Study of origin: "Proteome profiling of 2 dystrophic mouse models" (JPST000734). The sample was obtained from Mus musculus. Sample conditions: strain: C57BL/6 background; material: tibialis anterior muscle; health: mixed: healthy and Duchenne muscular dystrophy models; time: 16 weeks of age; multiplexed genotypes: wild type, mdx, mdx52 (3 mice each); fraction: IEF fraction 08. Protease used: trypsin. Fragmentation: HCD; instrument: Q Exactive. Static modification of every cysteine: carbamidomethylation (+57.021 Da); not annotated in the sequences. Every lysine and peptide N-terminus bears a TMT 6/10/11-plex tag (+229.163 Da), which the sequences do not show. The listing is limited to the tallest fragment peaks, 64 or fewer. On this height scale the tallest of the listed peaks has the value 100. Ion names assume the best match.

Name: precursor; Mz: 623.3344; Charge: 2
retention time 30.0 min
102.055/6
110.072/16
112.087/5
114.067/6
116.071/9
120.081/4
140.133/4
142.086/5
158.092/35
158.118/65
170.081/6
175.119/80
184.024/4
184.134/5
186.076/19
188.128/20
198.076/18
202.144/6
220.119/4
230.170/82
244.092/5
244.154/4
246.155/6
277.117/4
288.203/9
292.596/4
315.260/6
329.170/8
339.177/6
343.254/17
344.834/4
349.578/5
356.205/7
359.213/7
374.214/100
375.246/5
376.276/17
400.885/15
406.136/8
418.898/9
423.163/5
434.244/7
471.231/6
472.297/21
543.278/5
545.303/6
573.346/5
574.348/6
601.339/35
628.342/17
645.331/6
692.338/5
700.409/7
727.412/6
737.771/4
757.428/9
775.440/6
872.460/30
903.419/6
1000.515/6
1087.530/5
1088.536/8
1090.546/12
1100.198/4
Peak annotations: 175.119 -> y1, 246.155 -> y2, 374.214 -> y3, 645.331 -> y6, 903.419 -> y8, 343.254 -> b1, 472.297 -> b2, 601.339 -> b3, 700.409 -> b4, 757.428 -> b5, 872.460 -> b6, 1000.515 -> b7, 158.092 -> y1-NH3, 356.205 -> y3-H2O, 471.231 -> y4-H2O, 315.260 -> a1, 573.346 -> a3, 244.092 -> internal N[+0.9840]Q, 102.055 -> imm(E), 112.087 -> imm(R-NH3), 230.170 -> cleaved tag
Proposed sequence: LEEVGN[+0.9840]QAR (0.99)
Modified residues: deamidation on N6
Backbone bonds with an ion: 8 of 8
From protein: Apolipoprotein E (Apoe, P08226)
Residues: 228-236
Organism: Mus musculus
Residues the ladder does not order: none